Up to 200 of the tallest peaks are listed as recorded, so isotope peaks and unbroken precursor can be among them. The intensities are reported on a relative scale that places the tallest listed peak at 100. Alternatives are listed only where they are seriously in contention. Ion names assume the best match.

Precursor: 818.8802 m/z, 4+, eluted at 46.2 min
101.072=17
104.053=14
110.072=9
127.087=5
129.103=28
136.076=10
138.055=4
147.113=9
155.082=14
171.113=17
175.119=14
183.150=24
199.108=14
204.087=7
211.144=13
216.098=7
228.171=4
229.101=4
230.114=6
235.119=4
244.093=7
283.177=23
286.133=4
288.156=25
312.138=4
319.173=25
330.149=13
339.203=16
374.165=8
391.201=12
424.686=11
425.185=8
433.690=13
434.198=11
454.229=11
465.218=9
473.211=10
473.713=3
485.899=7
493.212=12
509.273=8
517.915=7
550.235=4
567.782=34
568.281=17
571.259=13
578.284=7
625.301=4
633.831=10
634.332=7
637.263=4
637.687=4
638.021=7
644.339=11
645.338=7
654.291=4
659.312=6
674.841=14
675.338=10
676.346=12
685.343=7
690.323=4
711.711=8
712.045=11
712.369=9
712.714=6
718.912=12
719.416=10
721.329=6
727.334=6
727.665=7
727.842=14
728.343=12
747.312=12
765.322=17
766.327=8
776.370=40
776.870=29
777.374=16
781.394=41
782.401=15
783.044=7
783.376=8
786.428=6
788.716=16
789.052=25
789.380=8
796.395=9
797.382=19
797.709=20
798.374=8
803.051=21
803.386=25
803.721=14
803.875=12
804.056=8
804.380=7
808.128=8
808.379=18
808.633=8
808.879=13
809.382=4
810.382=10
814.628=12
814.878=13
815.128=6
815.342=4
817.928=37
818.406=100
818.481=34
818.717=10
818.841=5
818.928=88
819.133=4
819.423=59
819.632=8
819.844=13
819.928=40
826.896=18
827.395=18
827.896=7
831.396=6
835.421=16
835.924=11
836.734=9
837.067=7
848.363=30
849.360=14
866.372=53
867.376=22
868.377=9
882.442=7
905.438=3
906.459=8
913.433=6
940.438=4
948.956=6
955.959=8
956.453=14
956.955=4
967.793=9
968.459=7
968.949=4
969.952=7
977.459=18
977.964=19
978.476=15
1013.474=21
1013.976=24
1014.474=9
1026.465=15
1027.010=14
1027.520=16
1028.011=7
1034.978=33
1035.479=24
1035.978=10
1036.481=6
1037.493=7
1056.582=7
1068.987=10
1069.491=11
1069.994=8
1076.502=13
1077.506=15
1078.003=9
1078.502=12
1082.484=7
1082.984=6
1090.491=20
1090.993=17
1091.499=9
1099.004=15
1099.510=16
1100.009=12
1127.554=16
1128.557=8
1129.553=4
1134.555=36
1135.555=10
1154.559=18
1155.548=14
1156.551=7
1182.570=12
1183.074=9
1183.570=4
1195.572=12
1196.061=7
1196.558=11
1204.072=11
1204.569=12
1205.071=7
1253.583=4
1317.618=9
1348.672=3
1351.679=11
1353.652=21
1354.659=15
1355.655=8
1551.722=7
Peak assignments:
y1: 175.119
y3: 319.173
y4: 434.198
y5: 571.259
y5++: 286.133
y7: 781.394
y7++: 391.201
y8: 882.442
y11: 1154.559
y12: 1317.618
y12++: 659.312
y13++: 727.842
y14: 1551.722
y14++: 776.370
y14+++: 517.915
y15++: 826.896
y16++: 905.438
y17++: 948.956
y18++: 977.459
y19++: 1034.978
y19+++: 690.323
y20++: 1099.004
y22++: 1204.072
y22+++: 803.051
y23+++: 836.734
b2: 199.108
b3: 330.149
b4: 493.212
b5: 550.235
b6: 637.263
b7: 765.322
b8: 866.372
b10: 1076.502
y17-NH3++: 940.438
y18-H2O++: 968.459
y18-NH3++: 968.949
y19-NH3++: 1026.465
y20-NH3++: 1090.491
b3-H2O: 312.138
b7-H2O: 747.312
b8-H2O: 848.363
a2: 171.113
a4: 465.218
prec-NH3++++: 814.628
int PL-CO: 183.150
int PL: 211.144
int SQ: 216.098
int PM: 229.101
int QT: 230.114
int PH: 235.119
int QD: 244.093
int PLQ: 339.203
int GSQT: 374.165
int PLQD: 454.229
Imm-Q: 101.072
Imm-M: 104.053
Imm-H: 110.072
Imm-Y: 136.076
y13++ isotope: 728.343
b7 isotope: 766.327
y14++ isotope: 776.870
y14++ 2nd isotope: 777.374
y7 isotope: 782.401
y22+++ isotope: 803.386
y22+++ 2nd isotope: 803.721
y22+++ 3rd isotope: 804.056
prec-NH3++++ isotope: 814.878
prec-NH3++++ 2nd isotope: 815.128
y15++ isotope: 827.395
y15++ 2nd isotope: 827.896
y23+++ isotope: 837.067
b8-H2O isotope: 849.360
b8 isotope: 867.376
b8 2nd isotope: 868.377
y18++ isotope: 977.964
y19++ isotope: 1035.479
y19++ 2nd isotope: 1035.978
y19++ 3rd isotope: 1036.481
b10 isotope: 1077.506
b10 2nd isotope: 1078.502
y20-NH3++ isotope: 1090.993
y20-NH3++ 2nd isotope: 1091.499
y20++ isotope: 1099.510
y20++ 2nd isotope: 1100.009
y22++ isotope: 1204.569
y22++ 2nd isotope: 1205.071
Rank 1: TPMYGSQTPLQDGSR[Deamidated]TPHYGSQTPLHDGSR 0.95
PTMs: citrullination on R15
Theoretical neutral mass: 3271.4953 Da
Share of listed intensity explained: 44%
Bonds covered: 23 of 29
Protein match: Transcription elongation factor SPT5 (SUPT5H, O00267)
Protein's organism: Homo sapiens
Observed mass: 3271.492 Da

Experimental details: The biological material was derived from Homo sapiens. Experimental condition: material: bladder tissue; method: LC-MS/MS, Q Exactive HF. Cleavage enzyme: trypsin. Fragmentation used: HCD.